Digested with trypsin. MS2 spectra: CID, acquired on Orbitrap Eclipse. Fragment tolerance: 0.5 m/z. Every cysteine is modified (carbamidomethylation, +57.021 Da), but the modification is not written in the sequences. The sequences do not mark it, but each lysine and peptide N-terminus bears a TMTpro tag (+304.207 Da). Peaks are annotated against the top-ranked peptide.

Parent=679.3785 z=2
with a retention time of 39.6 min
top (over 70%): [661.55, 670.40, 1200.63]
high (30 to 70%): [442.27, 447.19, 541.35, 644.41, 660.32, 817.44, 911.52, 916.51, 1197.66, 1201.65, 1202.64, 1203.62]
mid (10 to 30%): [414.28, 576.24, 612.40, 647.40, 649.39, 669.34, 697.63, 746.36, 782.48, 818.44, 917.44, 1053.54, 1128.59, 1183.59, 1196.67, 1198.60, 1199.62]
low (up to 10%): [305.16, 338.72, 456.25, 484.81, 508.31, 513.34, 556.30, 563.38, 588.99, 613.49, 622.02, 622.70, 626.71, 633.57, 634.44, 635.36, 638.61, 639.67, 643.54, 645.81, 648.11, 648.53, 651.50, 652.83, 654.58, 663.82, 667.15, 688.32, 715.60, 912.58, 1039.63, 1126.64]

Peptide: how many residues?
It contains 11 residues.

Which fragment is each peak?
y5 (447.19), y6 (576.24), y8 (746.36), y9 (817.44), y10 (916.51), b1 (442.27), b2 (541.35), b3 (612.40), b4 (669.34), b5 (782.48), b6 (911.52), b6++ (456.25), b7++ (484.81), b8 (1039.63), b9 (1126.64), b10 (1183.59), b4-H2O (651.50), a1 (414.28), a2 (513.34), precursor-H2O++ (670.40), b3 13C (613.49), y9 13C (818.44), b6 13C (912.58), y10 13C (917.44)

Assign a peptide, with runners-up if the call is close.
{"HVAGIEGASGR": "firm"}

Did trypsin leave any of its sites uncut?
The peptide contains none.

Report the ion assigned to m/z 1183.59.
It is b10 at m/z 1183.59: the first 10 residues (HVAGIEGASG), charge 1+.